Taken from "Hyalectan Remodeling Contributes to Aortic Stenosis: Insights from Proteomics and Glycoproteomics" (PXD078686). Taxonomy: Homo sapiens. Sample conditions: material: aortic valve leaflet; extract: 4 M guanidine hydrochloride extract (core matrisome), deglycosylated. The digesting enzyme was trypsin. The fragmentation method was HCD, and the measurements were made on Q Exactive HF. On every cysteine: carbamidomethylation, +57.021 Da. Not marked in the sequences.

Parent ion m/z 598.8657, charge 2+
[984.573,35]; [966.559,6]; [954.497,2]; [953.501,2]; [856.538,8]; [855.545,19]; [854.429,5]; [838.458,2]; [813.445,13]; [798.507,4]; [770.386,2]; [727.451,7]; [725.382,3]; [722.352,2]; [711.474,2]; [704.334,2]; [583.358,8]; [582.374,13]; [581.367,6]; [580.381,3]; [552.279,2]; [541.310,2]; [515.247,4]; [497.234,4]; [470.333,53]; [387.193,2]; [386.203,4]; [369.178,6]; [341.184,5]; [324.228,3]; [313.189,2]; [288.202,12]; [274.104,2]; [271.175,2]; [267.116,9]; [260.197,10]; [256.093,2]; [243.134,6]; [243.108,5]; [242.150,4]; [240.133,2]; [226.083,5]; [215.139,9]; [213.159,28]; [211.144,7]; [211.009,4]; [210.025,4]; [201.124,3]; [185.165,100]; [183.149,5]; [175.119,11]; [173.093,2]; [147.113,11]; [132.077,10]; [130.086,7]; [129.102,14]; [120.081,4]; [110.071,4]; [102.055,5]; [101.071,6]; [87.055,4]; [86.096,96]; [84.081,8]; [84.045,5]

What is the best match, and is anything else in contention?
1. VIEGSLQPIIK 0.99

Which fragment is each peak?
mz,ion
84.05,imm. E-H2O
84.08,imm. K-NH3
86.10,imm. L/I
101.07,imm. Q
102.06,imm. E
129.10,y1-H2O+
130.09,y1-NH3+
147.11,y1+
183.15,int PI-CO
185.17,a2+
201.12,int SL
211.14,int PI
213.16,b2+
215.14,int IE-CO
242.15,int LQ
243.13,int IE
256.09,int EGS-H2O
260.20,y2+
274.10,int EGS
324.23,int PII
386.20,int GSLQ
470.33,y4+
581.37,y5-NH3+
711.47,y6+
798.51,y7+
966.56,y9-H2O+
984.57,y9+

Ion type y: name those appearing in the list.
y1, y2, y4, y6, y7 and y9.

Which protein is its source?
Periostin (POSTN, Q15063), residues 684 to 694.